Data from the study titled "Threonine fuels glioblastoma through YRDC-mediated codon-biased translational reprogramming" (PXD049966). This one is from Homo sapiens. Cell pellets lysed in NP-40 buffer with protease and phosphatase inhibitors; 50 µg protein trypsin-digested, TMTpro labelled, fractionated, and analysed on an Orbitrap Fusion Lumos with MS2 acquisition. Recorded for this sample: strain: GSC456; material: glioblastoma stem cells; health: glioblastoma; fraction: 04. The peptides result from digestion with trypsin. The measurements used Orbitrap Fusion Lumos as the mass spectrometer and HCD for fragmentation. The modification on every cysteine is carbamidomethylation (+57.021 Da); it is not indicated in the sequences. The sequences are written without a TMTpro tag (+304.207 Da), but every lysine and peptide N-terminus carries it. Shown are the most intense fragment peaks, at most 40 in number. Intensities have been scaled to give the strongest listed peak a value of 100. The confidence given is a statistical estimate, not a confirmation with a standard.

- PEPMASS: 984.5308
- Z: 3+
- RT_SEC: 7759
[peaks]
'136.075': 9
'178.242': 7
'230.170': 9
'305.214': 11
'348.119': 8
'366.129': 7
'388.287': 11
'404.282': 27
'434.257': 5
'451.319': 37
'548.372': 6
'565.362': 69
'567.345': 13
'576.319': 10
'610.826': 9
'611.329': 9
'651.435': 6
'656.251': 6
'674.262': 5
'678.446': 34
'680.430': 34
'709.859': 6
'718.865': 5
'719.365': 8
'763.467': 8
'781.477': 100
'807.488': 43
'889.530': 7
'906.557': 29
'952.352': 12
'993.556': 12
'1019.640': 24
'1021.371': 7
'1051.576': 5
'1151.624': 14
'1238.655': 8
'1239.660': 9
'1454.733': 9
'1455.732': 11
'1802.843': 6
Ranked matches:
1) VYLTPDGTSSEYDSILVEINK (99%)
Protein match: Plexin-B2 (PLXNB2, O15031); Position in protein: 418-438; Taxon: Homo sapiens; Measured neutral mass: 2950.571 Da
Peaks accounted for:
| m/z | ion |
|---|---|
| 451.319 | y(1) |
| 565.362 | y(2) |
| 678.446 | y(3) |
| 807.488 | y(4) |
| 906.557 | y(5) |
| 1019.640 | y(6) |
| 404.282 | b(1) |
| 567.345 | b(2) |
| 680.430 | b(3) |
| 781.477 | b(4) |
| 993.556 | b(6) |
| 1151.624 | b(8) |
| 1238.655 | b(9) |
| 1454.733 | b(11) |
| 889.530 | y(5)-NH3 |
| 763.467 | b(4)-H2O |
| 348.119 | int YDS-H2O |
| 366.129 | int YDS |
| 136.075 | Y immonium |
| 305.214 | whole tag |
| 1239.660 | b(9) iso1 |
| 1455.732 | b(11) iso1 |